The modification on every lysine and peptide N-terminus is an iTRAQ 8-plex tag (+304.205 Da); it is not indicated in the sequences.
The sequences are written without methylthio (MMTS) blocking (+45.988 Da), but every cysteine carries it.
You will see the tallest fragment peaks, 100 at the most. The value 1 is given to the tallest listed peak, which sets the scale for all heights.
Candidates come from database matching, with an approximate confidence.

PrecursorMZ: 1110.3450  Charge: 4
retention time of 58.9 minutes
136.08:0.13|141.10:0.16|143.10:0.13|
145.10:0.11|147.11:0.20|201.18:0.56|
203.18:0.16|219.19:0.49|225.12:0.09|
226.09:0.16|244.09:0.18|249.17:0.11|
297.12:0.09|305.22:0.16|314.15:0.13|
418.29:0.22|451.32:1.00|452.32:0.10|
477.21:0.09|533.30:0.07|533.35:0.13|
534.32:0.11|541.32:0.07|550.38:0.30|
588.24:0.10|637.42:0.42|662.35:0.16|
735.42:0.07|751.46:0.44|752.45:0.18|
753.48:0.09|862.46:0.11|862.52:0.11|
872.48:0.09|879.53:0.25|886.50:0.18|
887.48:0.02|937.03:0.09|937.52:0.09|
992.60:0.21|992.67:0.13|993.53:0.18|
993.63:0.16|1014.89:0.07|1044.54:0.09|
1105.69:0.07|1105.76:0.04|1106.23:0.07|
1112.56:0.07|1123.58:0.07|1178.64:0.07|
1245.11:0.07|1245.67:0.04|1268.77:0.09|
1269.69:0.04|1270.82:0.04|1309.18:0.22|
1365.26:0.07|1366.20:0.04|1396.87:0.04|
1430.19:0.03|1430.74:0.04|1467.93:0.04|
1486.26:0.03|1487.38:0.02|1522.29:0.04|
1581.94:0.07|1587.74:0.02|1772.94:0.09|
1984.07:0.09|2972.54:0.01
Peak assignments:
  136.08 imm. Y
  314.15 QNA internal
  418.29 b1
  451.32 y1
  477.21 NAQY internal
  533.35 y2-NH3
  550.38 y2
  637.42 y3
  751.46 y4
  879.53 y5
  992.60 y6
  993.53 b15(2+)
  1105.69 y7
  1268.77 y8
  1486.26 b24(2+)
Proposed sequence: IDEPLEGSEDRIITITGTQDQIQNAQYLLQNSVK
Estimated confidence: probable, 90%
Close rivals: nothing close
Monoisotopic mass: 4437.3489 Da
Mass error: +0.5 ppm
Matched intensity: 38%
Backbone bonds with an ion: 11 of 33
Source protein: Heterogeneous nuclear ribonucleoprotein K (HNRNPK, P61978)
Position in protein: 423-456
Taxon: Homo sapiens
Residues the ladder does not order: D2-I15, T16-N24, A25-Q26

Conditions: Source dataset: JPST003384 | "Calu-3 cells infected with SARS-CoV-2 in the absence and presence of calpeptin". The sample material stems from Homo sapiens. Recorded for this sample: strain: Calu-3; material: cells. Peptides were produced with trypsin as the protease. The instrument used was TripleTOF 5600.